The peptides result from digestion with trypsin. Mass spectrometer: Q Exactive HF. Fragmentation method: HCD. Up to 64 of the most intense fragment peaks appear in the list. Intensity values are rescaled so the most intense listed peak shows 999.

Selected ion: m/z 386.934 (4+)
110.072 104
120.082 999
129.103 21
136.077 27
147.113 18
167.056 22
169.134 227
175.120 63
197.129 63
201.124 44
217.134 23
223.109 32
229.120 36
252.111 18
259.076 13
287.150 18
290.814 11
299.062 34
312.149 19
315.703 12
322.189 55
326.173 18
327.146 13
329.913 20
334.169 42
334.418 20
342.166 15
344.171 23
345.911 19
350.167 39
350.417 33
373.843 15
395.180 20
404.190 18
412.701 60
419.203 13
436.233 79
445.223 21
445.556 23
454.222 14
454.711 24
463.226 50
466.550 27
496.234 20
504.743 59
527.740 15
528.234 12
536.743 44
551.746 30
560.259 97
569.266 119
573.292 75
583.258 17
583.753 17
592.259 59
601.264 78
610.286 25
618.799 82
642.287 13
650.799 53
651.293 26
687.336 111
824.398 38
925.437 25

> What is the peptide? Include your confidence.
FPVEM[+15.9949]THNHNFR
Conf.: firm

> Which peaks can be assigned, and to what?
175.120: y1; 322.189: y2; 436.233: y3; 573.292: y4; 287.150: y4++; 687.336: y5; 344.171: y5++; 824.398: y6; 412.701: y6++; 925.437: y7; 463.226: y7++; 536.743: y8++; 601.264: y9++; 650.799: y10++; 466.550: y11+++; 350.167: y11++++; 419.203: y3-NH3; 404.190: y6-NH3++; 454.222: y7-H2O++; 454.711: y7-NH3++; 504.743: y8-CH4SO++; 527.740: y8-H2O++; 528.234: y8-NH3++; 569.266: y9-CH4SO++; 592.259: y9-H2O++; 618.799: y10-CH4SO++; 642.287: y10-NH3++; 217.134: a2; 169.134: int PV-CO; 197.129: int PV; 201.124: int VE-CO; 229.120: int VE; 252.111: int HN; 326.173: int PVE; 110.072: imm(H); 120.082: imm(F); 350.417: y11++++ M+1